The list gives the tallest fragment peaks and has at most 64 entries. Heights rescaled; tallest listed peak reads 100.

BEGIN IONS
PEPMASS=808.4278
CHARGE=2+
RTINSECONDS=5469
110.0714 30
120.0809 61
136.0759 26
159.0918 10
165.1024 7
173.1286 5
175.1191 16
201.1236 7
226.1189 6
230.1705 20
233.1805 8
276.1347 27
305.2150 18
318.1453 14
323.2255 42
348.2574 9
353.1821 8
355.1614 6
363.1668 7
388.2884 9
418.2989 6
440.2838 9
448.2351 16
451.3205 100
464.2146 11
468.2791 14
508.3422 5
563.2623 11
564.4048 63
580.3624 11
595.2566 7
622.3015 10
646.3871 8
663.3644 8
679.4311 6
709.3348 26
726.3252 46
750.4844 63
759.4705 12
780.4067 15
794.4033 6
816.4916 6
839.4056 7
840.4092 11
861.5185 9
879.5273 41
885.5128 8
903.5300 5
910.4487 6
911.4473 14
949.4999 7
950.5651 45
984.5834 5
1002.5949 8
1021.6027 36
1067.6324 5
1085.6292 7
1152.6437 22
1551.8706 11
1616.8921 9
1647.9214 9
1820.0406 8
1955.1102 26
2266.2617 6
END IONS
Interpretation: TSFQMAAEWLK(+304.21)
ID confidence: 99%
Chemical formula: C68[13C]7H115N15[15N]2O20S; Monoisotopic mass: 1614.8401 Da; Residues the ladder does not order: T1-Q4
Fragment matches: 120.0809 [F immonium], 159.0918 [W immonium], 276.1347 [int FQ], 305.2150 [whole tag], 318.1453 [b_3-H2O], 363.1668 [int SFQ], 451.3205 [y_1], 464.2146 [b_4], 564.4048 [y_2], 595.2566 [b_5], 750.4844 [y_3], 861.5185 [y_4-H2O], 879.5273 [y_4], 950.5651 [y_5], 1021.6027 [y_6], 1152.6437 [y_7]

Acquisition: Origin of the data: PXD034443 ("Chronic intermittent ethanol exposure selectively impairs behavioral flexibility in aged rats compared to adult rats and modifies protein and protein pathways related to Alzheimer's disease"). The sample was prepared from Rattus norvegicus. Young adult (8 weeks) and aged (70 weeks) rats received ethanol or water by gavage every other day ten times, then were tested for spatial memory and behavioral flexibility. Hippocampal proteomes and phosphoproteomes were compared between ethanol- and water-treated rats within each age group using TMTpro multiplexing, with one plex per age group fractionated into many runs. Experimental condition: material: hippocampus; time: young adult (8 weeks old at start); tmt mix: ethanol gavage and water gavage rats; fraction: 3. Digested with trypsin. Instrument | Q Exactive HF.